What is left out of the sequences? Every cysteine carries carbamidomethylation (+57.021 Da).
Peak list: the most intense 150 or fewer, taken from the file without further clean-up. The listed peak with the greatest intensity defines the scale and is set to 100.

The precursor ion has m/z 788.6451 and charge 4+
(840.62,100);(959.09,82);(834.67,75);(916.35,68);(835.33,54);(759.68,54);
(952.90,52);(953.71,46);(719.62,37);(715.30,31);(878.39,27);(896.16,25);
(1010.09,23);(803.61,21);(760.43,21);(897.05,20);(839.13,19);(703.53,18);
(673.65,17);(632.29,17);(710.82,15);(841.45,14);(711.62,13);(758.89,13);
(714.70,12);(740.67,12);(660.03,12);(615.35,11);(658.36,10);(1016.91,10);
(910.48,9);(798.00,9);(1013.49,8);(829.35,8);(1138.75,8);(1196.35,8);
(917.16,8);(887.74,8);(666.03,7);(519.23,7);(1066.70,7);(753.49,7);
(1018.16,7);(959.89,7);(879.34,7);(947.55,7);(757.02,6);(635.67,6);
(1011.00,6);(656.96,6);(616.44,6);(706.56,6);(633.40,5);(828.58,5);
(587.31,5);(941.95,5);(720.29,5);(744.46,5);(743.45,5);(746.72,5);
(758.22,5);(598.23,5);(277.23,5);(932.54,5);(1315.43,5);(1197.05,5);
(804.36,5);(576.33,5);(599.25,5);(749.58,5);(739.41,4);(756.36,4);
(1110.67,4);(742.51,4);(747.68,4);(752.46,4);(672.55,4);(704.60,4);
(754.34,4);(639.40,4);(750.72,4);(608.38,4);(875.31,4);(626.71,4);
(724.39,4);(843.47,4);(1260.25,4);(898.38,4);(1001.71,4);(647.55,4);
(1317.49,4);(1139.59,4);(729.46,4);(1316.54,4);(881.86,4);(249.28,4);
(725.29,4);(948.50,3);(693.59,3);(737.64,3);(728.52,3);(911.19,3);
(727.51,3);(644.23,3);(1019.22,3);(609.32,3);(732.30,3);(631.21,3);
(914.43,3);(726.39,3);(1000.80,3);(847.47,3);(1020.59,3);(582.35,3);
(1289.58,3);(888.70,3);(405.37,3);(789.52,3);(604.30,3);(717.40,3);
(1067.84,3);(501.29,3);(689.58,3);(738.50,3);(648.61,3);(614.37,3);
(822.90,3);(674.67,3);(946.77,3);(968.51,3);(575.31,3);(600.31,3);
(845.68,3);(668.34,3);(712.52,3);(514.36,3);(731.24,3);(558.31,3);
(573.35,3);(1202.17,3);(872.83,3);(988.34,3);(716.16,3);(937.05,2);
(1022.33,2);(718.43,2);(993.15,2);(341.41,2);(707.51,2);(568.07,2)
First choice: IYQNIQDGSLDLNAAESGVQHKPSAPQGGR at M+1
Confidence in the match: good
PTMs: none; Molecular formula: C133H212N42O47; Protein: Ras-related protein Rab-14 (RAB14, P61106); Residues: 172-201; Measured neutral mass: 3150.551 Da (M+1 peak)
Fragment annotation: b4 = 519.23; b5-NH3 = 615.35; b5-NH3 13C = 616.44; b5 = 632.29; b5 13C = 633.40; y13²⁺ = 660.03; y20³⁺ = 673.65; y14²⁺ = 703.53; y22³⁺ = 740.67; y15-H2O²⁺ = 758.89; y23³⁺ = 759.68; b6 = 760.43; y24³⁺ = 798.00; y16²⁺ = 803.61; y17²⁺ = 839.13; y25³⁺ = 840.62; b7 = 875.31; y26³⁺ = 878.39; y18²⁺ = 896.16; y27³⁺ = 916.35; y19²⁺ = 952.90; y28³⁺ = 959.09; y20²⁺ = 1010.09; y29³⁺ = 1013.49

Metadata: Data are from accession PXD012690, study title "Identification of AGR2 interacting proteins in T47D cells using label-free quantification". Derived from Homo sapiens. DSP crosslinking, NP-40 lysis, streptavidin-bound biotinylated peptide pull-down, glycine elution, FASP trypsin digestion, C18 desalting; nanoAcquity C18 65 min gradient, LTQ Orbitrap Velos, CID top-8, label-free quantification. The sample: strain: T47D; material: cell lysate pull-down eluate; medium: DMEM high glucose with 10% fetal bovine serum. The enzyme used for digestion was trypsin. Instrument used: LTQ Orbitrap Velos. Fragmentation used: CID. Fragments were measured at unit resolution, so match them within 0.5 m/z.